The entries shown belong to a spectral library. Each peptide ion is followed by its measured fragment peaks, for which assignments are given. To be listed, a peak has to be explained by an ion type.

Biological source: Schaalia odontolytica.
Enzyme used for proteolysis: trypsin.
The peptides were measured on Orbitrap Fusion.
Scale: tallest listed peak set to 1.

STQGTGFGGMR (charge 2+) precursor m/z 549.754
120.0806 0.03 immonium F
131.0813 0.02 internal GT-CO
159.0762 0.10 internal GT
161.0919 0.06 a_2
171.0763 0.08 b_2-H2O
175.1190 0.03 y_1
186.0870 0.02 internal QG
189.0870 0.05 b_2
299.1345 0.05 b_3-H2O
306.1440 0.18 internal TGF
363.1809 0.03 y_3
374.1680 0.02 b_4
420.2019 0.21 y_4
567.2698 0.13 y_5
624.2911 0.34 y_6
725.3395 0.24 y_7
764.3495 0.09 y_8-H2O
765.3405 0.04 y_8-NH3
782.3605 1.00 y_8
892.4089 0.42 y_9-H2O
893.3958 0.24 y_9-NH3
910.4189 0.36 y_9
Probability correct: 0.99

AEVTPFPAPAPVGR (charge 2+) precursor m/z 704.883
120.0801 0.05 immonium F
169.0966 0.04 internal PA
173.1284 0.11 internal VT-CO
175.1182 0.03 y_1
197.1276 0.05 internal PV
201.0875 0.10 b_2
201.1226 0.16 internal VT
217.1332 0.04 internal PF-CO
229.1178 0.06 internal EV
245.1271 0.04 internal PF
300.1551 0.07 b_3
330.1658 0.03 internal EVT
382.7234 0.08 y_8 2+
401.2014 0.05 b_4
504.7805 0.03 y_10 2+
555.3047 0.05 y_11 2+
596.3541 0.19 y_6
764.4403 0.63 y_8
911.5056 0.10 y_9
1008.5620 1.00 y_10
1092.5957 0.04 y_11-NH3
1109.6147 0.13 y_11
Probability correct: 0.99